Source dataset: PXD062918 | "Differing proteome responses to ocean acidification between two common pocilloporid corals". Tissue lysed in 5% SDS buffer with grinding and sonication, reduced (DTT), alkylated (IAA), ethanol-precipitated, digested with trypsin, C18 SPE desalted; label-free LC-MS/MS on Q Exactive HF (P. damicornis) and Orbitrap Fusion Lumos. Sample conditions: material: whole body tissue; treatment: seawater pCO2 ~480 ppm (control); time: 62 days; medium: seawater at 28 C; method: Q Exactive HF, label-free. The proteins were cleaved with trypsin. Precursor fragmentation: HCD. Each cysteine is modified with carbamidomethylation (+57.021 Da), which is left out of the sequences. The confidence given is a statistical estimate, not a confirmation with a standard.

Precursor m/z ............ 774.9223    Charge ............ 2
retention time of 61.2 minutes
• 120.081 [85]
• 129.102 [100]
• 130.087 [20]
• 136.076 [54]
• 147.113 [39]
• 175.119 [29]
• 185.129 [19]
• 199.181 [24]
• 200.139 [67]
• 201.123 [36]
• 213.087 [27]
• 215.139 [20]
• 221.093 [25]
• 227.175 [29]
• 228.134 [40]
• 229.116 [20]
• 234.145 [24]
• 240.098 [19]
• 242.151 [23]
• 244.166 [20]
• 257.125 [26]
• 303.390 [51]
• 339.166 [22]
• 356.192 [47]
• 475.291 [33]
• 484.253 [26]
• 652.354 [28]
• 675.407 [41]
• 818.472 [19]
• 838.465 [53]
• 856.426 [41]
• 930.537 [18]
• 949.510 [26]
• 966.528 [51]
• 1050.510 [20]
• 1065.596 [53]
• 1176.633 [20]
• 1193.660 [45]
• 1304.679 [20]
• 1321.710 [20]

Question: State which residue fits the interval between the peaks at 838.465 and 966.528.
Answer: The gap comes to 128.063. The residue that fits is glutamine (Q), residue mass 128.059.

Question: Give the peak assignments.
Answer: 129.10 (y1-H2O+); 200.14 (a2+); 136.08 (immonium Y); 1065.60 (y10+); 838.47 (y8+); 966.53 (y9+); 356.19 (b3+); 1193.66 (y11+); 856.43 (b7-H2O+); 675.41 (y7+); 228.13 (b2+); 147.11 (y1+); 201.12 (internal-SI); 475.29 (y5+); 652.35 (y12-H2O++); 949.51 (y9-NH3+); 484.25 (b4+); 257.13 (internal-QQ); 234.15 (y2+); 242.15 (internal-LQ); 339.17 (b3-NH3+); 130.09 (y1-NH3+); 1176.63 (y11-NH3+); 1321.71 (y12+); 1304.68 (y12-NH3+); 185.13 (internal-AL)

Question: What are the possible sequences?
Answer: NLQQVQYSIGALSK
Posterior probability: 99%

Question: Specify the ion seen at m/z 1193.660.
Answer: At m/z 1193.660 the ion is y11+, which denotes the last 11 residues (QVQYSIGALSK), charge 1+.

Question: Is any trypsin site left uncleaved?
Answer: Missed sites: 0.

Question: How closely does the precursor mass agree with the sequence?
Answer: Using the theoretical m/z of 774.9227, one obtains an error of -0.5 ppm.